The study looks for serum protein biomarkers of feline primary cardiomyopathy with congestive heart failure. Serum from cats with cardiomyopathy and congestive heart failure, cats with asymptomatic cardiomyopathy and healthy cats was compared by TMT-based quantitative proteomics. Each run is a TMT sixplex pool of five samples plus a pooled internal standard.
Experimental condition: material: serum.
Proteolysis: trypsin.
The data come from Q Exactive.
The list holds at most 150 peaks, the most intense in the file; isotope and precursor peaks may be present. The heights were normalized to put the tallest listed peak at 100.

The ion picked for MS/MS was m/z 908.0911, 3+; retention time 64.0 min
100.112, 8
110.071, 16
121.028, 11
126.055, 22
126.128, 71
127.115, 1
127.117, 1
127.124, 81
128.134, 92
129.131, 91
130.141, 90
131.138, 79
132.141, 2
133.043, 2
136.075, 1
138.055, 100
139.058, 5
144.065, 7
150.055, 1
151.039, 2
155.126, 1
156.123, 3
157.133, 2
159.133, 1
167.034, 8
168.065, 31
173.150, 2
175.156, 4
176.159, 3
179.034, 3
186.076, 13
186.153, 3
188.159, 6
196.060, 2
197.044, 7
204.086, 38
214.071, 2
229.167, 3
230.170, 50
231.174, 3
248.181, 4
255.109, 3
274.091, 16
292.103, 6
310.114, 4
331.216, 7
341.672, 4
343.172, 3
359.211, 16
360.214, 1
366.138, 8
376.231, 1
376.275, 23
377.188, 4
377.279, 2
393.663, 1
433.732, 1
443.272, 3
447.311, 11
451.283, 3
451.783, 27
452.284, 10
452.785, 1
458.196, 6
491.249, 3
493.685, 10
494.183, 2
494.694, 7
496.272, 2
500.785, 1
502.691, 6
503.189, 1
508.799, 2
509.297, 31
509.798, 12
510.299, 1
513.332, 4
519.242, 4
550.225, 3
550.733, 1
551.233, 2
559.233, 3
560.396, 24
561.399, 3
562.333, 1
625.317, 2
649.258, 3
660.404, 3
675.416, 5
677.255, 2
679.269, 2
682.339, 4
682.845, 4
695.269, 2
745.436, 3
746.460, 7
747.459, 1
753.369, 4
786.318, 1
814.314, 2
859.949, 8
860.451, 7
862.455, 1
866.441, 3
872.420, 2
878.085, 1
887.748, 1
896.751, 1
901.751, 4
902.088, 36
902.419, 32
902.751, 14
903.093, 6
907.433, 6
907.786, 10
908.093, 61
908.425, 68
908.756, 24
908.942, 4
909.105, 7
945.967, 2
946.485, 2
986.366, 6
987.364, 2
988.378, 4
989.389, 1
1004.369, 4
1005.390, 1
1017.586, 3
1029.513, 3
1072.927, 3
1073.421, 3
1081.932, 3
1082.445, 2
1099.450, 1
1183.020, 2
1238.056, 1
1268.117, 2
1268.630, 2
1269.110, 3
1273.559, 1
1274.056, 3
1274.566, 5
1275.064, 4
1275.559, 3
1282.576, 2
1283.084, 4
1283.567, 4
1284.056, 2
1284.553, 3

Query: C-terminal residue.
Lysine (K)

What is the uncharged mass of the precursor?
2721.251 Da. Working: subtract the proton mass 1.00728 from the m/z, then multiply by 3.

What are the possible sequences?
  (+229.16)-EC(+57.02)C(+57.02)H(+15.99)GDLLEC(+57.02)ADDRADLAK(+229.16) | 0.90

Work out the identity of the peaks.
110.071 [immonium H], 126.128 [tag reporter], 127.124 [tag reporter], 128.134 [tag reporter], 129.131 [tag reporter], 130.141 [tag reporter], 131.138 [tag reporter], 132.141 [tag reporter 13C], 133.043 [immonium C(cam)], 230.170 [tag ion], 231.174 [tag ion 13C], 331.216 [a(1)], 343.172 [int(DRA)], 359.211 [b(1)], 360.214 [b(1) 13C], 376.275 [y(1)], 377.279 [y(1) 13C], 443.272 [y(6)-NH3^2], 447.311 [y(2)], 451.783 [y(6)^2], 452.284 [y(6)^2 13C], 452.785 [y(6)^2 13C2], 458.196 [int(ADDR)], 491.249 [a(2)], 493.685 [b(6)-H2O^2], 494.183 [b(6)-H2O^2 13C], 500.785 [y(7)-NH3^2], 502.691 [b(6)^2], 503.189 [b(6)^2 13C], 509.297 [y(7)^2], 509.798 [y(7)^2 13C], 510.299 [y(7)^2 13C2], 519.242 [b(2)], 550.225 [b(7)-H2O^2], 559.233 [b(7)^2], 560.396 [y(3)], 561.399 [y(3) 13C], 675.416 [y(4)], 679.269 [b(3)], 682.339 [y(10)^2], 682.845 [y(10)^2 13C], 746.460 [y(5)], 747.459 [y(5) 13C], 814.314 [b(4)-H2O], 859.949 [y(13)^2], 860.451 [y(13)^2 13C], 902.088 [parent-H2O^3], 902.419 [parent-H2O^3 13C], 902.751 [parent-H2O^3 13C2], 903.093 [parent-H2O^3 13C3], 908.093 [parent^3], 908.425 [parent^3 13C], 908.756 [parent^3 13C2], 945.967 [y(15)^2], 986.366 [b(6)-H2O], 987.364 [b(6)-H2O 13C], 1004.369 [b(6)], 1017.586 [y(7)], 1072.927 [b(16)-H2O^2], 1073.421 [b(16)-H2O^2 13C], 1081.932 [b(16)^2], 1099.450 [b(7)-H2O]

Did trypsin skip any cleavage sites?
The chain stayed uncut after R14, which makes 1.

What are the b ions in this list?
b1, b2, b3, b6, b7 and b16.

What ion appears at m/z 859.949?
The ion y(13)^2 gives the peak at m/z 859.949; it corresponds to the last 13 residues (LLECADDRADLAK), charge 2+.

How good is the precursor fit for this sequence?
Calculated m/z 908.0927 implies an error of -1.7 ppm.